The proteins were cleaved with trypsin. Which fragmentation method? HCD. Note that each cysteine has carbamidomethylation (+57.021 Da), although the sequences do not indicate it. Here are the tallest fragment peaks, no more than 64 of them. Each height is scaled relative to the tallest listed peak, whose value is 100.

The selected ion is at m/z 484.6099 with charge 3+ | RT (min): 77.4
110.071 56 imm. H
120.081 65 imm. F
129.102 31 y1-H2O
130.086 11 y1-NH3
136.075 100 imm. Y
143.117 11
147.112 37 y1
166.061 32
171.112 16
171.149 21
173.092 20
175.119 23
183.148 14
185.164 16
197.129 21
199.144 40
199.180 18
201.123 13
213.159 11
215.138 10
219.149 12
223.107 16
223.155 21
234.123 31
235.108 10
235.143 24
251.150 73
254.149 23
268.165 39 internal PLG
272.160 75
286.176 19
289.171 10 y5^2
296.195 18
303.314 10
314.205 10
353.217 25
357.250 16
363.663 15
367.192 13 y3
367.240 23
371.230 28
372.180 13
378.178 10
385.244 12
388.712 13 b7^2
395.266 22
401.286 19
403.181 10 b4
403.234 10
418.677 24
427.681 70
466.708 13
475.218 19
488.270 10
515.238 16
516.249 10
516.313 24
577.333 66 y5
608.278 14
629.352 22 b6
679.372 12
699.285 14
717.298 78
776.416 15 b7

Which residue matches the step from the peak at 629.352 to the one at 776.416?
For a gap of 147.064, the match is phenylalanine (F), with residue mass 147.068.

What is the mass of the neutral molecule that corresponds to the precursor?
Mass (neutral) 1450.808 Da, computed as (m/z − 1.00728) × 3.

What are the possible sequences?
AHHGIIFVPLGYK
Confidence in the match: very high, 99%
Other candidates: none

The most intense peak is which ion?
The ion at m/z 136.075 is imm. Y, corresponding to the immonium ion of tyrosine.

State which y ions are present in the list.
y1, y3 and y5.

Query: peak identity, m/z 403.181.
The peak at m/z 403.181 is the ion b4, which here means the first 4 residues (AHHG), charge 1+.